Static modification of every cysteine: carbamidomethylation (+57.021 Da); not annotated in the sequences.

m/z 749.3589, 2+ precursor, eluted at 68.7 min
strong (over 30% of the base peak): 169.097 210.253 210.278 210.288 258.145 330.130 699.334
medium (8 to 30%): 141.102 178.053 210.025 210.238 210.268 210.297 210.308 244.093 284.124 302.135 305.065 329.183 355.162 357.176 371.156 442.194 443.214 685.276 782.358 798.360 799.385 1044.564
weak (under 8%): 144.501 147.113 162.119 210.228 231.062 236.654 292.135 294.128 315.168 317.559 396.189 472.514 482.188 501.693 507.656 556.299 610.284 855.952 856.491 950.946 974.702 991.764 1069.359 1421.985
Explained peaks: 258.145 (y3 +PAA), 329.183 (y4 +A), 699.334 (y8), 231.062 (b2 +DD), 330.130 (b3 +V), 443.214 (b4 +I), 556.299 (b5 +L), 799.385 (b7 +NE), 782.358 (b7-NH3), 302.135 (a3), 284.124 (DAP internal), 355.162 (ADAP internal), 357.176 (LNE internal), 371.156 (PSAD internal), 442.194 (PSADA internal)
Likeliest peptide: DDVILNEPSADAPAA [0.99]
PTMs: none
Chemical formula: C63H100N16O26
Monoisotopic mass: 1496.6995 Da
Precursor error: +2.5 ppm
Backbone bonds with an ion: 7 of 14
Termini: one end was not made by the enzyme

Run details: Taxon: Mus musculus. Experimental condition: material: cerebrospinal fluid. The digesting enzyme was trypsin. MS2 spectra: HCD, acquired on Q Exactive HF.